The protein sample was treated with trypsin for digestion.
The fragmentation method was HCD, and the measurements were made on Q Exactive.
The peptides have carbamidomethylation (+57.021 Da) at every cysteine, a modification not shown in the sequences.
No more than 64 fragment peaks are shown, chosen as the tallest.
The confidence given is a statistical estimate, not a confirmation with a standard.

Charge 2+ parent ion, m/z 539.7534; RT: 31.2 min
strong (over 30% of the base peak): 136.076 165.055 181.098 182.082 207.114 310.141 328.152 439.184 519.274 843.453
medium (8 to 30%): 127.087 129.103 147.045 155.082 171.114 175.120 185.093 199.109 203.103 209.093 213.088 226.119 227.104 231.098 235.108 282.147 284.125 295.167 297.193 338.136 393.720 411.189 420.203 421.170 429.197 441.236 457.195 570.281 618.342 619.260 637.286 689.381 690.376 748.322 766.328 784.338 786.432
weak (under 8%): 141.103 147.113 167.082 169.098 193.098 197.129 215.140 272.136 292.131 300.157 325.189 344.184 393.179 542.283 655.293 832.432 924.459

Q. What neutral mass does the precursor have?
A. M = (m/z − 1.00728) × 2 = 1077.492 Da.

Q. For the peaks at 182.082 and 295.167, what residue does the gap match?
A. Taking the difference yields 113.085, in agreement with leucine or isoleucine (L/I), residue mass 113.084.

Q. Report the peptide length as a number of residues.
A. 9 residues.

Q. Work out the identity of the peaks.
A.
- y1 +Y, 182.082
- y2 +L, 295.167
- b2 +EP, 227.104
- b4 +ET, 457.195
- b6 +PT, 655.293
- b7 +E, 784.338
- b2-H2O, 209.093
- b3-H2O, 338.136
- b4-H2O, 439.184
- b6-H2O, 637.286
- b7-H2O, 766.328
- a2, 199.109
- a3, 328.152
- a4, 429.197
- internal TPT-H2O, 282.147
- internal TPT, 300.157
- internal TEL, 344.184
- internal PTEL, 441.236
- Imm-Y, 136.076

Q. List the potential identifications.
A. EPETPTELY - 99%

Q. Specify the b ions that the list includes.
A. b2, b4, b6 and b7.

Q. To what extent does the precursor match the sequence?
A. Taking 539.7506 as the calculated m/z, the error equals +5.2 ppm.

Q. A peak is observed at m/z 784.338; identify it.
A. The peak at m/z 784.338 belongs to b7, i.e. the first 7 residues (EPETPTE), charge 1+.